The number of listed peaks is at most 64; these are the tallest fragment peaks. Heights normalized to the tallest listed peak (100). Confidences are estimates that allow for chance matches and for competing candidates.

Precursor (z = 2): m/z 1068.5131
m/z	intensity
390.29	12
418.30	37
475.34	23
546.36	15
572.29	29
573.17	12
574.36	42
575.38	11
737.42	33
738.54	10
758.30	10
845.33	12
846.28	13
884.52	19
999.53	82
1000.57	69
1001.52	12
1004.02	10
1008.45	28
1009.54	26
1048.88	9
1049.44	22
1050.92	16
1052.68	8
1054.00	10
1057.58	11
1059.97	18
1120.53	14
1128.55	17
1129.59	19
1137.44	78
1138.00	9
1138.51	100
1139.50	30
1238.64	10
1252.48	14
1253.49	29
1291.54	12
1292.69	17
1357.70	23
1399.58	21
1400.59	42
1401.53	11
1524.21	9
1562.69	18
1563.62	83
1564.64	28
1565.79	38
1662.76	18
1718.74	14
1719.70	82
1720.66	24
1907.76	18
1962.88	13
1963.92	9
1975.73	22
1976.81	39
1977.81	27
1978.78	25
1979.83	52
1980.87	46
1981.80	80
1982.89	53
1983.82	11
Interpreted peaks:
572.29  y4
758.30  y6
845.33  y7
1008.45  y8
1137.44  y9
1252.48  y10
1399.58  y11
1562.69  y12
1718.74  y14
418.30  b1
475.34  b2
574.36  b3
737.42  b4
884.52  b5
999.53  b6
1128.55  b7
1291.54  b8
1120.53  y9-NH3
390.29  a1
546.36  a3
573.17  y4 M+1
575.38  b3 M+1
738.54  b4 M+1
ID: (+304.21)-LGVYFDEYSGESFYR
Probability: 0.99
Other candidates: none close
Modifications: a TMTpro tag on the N-terminus
Theoretical neutral mass: 2135.0172 Da
Precursor mass error: -2.6 ppm
Bond coverage: 10 of 14
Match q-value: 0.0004
Protein match: Probable arginine--tRNA ligase, mitochondrial (RARS2, Q5T160)
Location: 259-273
Taxon: Homo sapiens
Neutral mass: 2135.012 Da
Order not fixed by the main ion series: G10-E11, S12-R15

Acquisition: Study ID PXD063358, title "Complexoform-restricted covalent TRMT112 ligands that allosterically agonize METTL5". Species sampled: Homo sapiens. Sample details: strain: Ramos; material: cells; extract: streptavidin enrichment of probe-labelled proteins (protein-directed ABPP); method: TMT multiplex, MS3, Orbitrap; multiplexed conditions: DMSO or competitors FWG-1A, FWG-1B, FWG-2A, FWG-2B (50 µM, 3 h) followed by alkyne probes FWG-3A, FWG-3B, FWG-4A, FWG-4B (10 µM, 1 h); fraction: 07. Peptides were generated by digestion with trypsin. The data were collected using CID fragmentation. Fragment tolerance: 0.5 m/z.